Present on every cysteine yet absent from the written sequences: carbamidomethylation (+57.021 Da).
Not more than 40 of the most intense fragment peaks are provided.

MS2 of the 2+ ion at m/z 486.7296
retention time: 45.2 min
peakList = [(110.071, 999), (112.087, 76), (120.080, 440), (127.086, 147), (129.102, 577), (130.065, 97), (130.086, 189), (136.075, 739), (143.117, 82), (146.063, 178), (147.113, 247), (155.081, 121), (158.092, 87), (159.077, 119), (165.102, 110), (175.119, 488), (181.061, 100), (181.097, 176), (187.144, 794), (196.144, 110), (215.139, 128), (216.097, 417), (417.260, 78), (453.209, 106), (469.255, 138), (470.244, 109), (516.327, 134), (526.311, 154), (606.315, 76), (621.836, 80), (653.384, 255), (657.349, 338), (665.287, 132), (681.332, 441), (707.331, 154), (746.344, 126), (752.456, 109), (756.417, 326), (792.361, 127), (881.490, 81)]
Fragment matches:
112.087  immonium R-NH3
120.080  immonium F
136.075  immonium Y
158.092  y1-NH3+
175.119  y1+
681.332  y6+
792.361  y7-NH3+
Putative IDs:
1. YQGTSNFR - 0.90
Precursor error: -1.5 ppm | Bond coverage: 2 of 7 | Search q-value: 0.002 | Protein match: Protein MIS12 homolog (Mis12, Q9CY25) | Order not shown by the fragments: Y1-Q2, G3-F7
Likely also present: TLTGTTEVHVNKR, 3+, precursor 485.93. Ions: b2+ 215.139, y3+ 417.260, y4+ 516.327, y5+ 653.384, y6+ 752.456, y7+ 881.490

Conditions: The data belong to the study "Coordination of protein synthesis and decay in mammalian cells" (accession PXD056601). This one is from Mus musculus. Proteolytic enzyme: trypsin. The fragmentation method was HCD, and the measurements were made on Orbitrap Exploris 480.